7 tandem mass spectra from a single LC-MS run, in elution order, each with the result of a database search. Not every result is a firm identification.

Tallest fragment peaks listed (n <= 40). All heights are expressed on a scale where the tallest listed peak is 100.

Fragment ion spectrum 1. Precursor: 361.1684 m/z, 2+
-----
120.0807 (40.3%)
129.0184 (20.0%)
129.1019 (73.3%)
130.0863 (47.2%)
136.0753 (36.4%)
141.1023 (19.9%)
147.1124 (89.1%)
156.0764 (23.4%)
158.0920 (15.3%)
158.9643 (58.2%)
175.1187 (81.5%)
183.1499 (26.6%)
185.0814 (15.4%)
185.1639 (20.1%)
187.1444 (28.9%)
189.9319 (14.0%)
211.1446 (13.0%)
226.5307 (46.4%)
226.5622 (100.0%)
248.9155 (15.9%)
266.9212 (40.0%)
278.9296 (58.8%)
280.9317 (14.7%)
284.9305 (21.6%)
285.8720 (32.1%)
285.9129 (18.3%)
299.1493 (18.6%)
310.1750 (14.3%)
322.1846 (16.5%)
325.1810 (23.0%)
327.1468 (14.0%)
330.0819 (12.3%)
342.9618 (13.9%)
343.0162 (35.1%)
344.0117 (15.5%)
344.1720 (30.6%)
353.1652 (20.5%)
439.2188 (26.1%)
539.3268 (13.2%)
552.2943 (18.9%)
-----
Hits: none found
Measured neutral mass: 720.322 Da

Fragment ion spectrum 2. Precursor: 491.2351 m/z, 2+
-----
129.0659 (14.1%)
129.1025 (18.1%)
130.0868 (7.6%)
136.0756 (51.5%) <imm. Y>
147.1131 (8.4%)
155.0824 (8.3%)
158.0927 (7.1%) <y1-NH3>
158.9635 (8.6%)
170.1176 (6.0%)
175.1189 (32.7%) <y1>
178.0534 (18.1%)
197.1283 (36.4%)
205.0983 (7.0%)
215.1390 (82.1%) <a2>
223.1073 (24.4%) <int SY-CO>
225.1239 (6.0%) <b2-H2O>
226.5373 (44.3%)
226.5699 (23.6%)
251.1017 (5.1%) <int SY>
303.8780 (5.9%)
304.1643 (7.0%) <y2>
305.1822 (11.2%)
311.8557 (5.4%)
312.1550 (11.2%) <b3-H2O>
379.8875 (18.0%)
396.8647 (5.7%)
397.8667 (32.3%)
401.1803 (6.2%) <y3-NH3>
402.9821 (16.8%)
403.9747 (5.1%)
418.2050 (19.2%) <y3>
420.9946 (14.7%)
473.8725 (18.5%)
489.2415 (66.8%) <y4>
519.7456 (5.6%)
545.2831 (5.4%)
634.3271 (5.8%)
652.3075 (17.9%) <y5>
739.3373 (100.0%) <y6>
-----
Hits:
1. EISYANER	99%
Calculated mass: 980.4563 Da; Bond coverage: 6 of 7; Measured neutral mass: 980.456 Da

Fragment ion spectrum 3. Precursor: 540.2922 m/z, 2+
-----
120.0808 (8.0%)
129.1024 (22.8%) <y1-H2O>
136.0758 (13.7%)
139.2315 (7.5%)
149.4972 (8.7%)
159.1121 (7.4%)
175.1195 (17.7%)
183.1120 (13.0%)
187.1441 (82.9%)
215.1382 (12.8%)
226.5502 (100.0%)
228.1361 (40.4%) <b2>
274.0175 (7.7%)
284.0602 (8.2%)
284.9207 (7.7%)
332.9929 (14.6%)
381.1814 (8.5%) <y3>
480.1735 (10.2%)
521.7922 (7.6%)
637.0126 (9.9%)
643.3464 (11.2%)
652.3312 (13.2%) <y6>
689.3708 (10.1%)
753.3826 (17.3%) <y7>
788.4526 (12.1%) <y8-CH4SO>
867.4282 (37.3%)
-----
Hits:
1. LNVTGTIM(ox)SK	90%
Calculated mass: 1078.5692 Da; Bond coverage: 4 of 9; Measured neutral mass: 1078.570 Da

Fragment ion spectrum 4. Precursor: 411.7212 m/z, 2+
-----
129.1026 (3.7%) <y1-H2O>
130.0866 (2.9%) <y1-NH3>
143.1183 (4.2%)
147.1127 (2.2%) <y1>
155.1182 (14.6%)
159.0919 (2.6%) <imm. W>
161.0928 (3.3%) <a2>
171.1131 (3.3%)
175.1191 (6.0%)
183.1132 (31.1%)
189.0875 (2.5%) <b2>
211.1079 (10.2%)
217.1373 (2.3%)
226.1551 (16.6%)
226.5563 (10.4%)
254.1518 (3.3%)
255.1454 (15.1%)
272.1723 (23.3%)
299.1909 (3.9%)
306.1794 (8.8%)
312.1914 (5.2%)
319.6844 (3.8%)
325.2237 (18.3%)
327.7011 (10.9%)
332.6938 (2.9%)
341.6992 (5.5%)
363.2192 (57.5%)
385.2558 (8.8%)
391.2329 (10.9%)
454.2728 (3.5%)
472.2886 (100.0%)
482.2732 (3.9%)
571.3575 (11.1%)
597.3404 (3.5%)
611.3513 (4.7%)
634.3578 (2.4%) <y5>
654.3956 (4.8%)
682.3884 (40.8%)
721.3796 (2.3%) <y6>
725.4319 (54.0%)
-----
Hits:
1. TSWTSLK	45%
Measured neutral mass: 821.428 Da

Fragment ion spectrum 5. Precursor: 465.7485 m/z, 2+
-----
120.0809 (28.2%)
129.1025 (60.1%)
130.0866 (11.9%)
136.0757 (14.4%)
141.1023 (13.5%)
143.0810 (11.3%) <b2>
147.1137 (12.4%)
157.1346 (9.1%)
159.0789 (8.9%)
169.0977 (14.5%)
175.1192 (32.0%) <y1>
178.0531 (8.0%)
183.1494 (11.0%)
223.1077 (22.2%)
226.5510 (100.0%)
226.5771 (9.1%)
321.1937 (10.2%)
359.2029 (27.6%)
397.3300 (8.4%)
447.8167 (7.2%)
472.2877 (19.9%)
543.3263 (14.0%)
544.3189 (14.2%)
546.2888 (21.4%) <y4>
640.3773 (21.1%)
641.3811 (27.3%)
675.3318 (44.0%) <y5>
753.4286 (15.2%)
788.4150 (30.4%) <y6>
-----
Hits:
1. AALEELER	80%
Measured neutral mass: 929.482 Da
Looks chimeric with: IKGEPLNPALPSR [z=3] - y3 359.2029, y4 472.2877, y5 543.3263, y6 640.3773

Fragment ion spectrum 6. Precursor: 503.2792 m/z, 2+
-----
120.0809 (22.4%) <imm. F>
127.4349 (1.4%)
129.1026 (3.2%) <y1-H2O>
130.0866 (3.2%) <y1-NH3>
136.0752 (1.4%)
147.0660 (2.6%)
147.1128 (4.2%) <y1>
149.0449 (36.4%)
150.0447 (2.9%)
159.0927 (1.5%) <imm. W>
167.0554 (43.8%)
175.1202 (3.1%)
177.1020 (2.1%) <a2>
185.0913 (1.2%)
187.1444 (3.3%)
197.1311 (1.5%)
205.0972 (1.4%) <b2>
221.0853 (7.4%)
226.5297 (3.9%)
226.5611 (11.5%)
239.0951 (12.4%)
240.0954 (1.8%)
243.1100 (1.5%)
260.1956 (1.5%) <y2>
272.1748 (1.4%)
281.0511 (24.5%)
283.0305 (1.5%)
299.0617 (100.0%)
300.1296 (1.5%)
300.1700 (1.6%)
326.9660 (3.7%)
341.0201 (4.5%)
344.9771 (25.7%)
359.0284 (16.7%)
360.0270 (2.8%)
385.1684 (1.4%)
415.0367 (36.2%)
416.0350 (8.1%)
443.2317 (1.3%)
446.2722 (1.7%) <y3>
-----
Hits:
1. FGNQIWLK	45%
Measured neutral mass: 1004.544 Da

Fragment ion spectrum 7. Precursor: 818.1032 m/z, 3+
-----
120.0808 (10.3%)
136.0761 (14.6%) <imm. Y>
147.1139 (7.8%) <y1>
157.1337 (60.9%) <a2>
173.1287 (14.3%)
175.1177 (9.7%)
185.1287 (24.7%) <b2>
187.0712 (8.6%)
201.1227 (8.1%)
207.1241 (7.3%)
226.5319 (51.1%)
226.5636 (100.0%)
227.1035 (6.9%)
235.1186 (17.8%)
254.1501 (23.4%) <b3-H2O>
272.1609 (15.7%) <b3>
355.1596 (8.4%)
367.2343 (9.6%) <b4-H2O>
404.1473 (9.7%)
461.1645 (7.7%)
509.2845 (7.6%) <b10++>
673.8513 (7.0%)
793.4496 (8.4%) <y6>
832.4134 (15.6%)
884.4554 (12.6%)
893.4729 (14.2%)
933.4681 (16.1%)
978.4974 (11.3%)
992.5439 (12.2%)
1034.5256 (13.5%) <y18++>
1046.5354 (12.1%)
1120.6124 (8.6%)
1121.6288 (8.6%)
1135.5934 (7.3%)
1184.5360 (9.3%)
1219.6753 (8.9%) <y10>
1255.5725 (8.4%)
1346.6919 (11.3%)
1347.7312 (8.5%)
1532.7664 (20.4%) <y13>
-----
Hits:
1. AISILSTPHPSEPDTIYELQLK	90%
Calculated mass: 2451.2897 Da; Bond coverage: 8 of 21; Measured neutral mass: 2451.288 Da

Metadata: Source species: Fomitopsis pinicola. enzyme=trypsin. The measurements were made on Orbitrap Exploris 480.